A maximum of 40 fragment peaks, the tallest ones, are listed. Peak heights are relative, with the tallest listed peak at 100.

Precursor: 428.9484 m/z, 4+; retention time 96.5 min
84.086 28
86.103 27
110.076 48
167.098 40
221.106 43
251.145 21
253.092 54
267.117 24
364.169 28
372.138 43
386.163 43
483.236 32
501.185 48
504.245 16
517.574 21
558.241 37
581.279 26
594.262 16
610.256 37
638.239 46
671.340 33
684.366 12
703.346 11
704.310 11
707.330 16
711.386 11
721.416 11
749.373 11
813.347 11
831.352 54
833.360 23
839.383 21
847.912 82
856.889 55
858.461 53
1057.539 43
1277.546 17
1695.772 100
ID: EHHDHIIC[+57.0215]LH[+57.0215]C[+57.0215]GK
ID confidence: 40%
Ion assignments:
- 267.12: b2
- 364.17: y3
- 386.16: b3-H2O
- 501.19: b4-H2O
- 558.24: y4
- 638.24: b5-H2O
- 671.34: y5
- 831.35: y6
- 1057.54: y8

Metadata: Cleaved with trypsin.